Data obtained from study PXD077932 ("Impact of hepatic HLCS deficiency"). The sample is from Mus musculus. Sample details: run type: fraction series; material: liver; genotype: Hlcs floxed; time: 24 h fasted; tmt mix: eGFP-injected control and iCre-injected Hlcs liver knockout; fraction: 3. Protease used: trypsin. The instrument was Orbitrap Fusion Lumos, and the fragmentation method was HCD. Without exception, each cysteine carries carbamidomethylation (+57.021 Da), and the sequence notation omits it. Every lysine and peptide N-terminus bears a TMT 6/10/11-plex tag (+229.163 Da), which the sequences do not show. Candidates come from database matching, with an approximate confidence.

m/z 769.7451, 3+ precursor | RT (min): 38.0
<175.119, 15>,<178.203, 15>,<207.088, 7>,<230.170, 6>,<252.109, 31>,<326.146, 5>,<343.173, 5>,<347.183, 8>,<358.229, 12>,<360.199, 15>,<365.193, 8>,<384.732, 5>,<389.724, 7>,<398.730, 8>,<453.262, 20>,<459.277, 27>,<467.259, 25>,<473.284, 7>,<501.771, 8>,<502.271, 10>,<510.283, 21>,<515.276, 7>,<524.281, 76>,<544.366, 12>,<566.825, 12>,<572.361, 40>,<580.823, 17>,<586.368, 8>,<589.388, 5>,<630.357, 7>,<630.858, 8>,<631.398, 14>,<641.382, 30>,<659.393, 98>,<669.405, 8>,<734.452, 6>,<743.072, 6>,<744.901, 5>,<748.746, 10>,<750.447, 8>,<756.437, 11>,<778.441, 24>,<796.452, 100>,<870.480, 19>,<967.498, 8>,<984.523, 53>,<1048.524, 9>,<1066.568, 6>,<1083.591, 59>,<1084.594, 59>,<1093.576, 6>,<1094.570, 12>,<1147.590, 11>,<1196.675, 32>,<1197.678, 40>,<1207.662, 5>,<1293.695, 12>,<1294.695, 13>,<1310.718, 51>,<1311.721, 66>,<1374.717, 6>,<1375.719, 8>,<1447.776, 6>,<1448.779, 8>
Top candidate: GATLSHHNIVNNSM[Oxidation]LIGQR, probability 0.99
Modifications: oxidation on M14
Formula: C94[13C]4H164N31[15N]O30S
Error: +0.8 ppm
Cleavages seen: 13 of 18
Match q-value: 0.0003
Source protein: Medium-chain acyl-CoA ligase ACSF2, mitochondrial (Acsf2, Q8VCW8)
Protein's organism: Mus musculus
Measured neutral mass: 2306.213 Da
Order not shown by the fragments: G1-A2, N11-M14, G17-Q18
Peak assignments: b6 = 796.452, b5 = 659.393, b8++ = 524.281, y12-CH4SO iso1 = 1311.721, y10-CH4SO iso1 = 1084.594, y10-CH4SO = 1083.591, y9-CH4SO = 984.523, y12-CH4SO = 1310.718, b4 = 572.361, y11-CH4SO iso1 = 1197.678, y11-CH4SO = 1196.675, int. HN = 252.109, b5-H2O = 641.382, b3 = 459.277, b7++ = 467.259, b6-H2O = 778.441, y8-CH4SO = 870.480, b9++ = 580.823, y3 = 360.199, y1 = 175.119, a5 = 631.398, a4 = 544.366, b2 = 358.229, y10 = 1147.590, y7-CH4SO = 756.437, y9 = 1048.524, b10++ iso1 = 630.858, b6++ = 398.730, y6-CH4SO = 669.405, y12 iso1 = 1375.719, y5 = 586.368, y13-CH4SO iso1 = 1448.779, int. HNI = 365.193, b8-H2O++ = 515.276, b6-H2O++ = 389.724, b10++ = 630.357, y4 = 473.284, y12 = 1374.717, tag ion = 230.170, y13-CH4SO = 1447.776, y3-NH3 = 343.173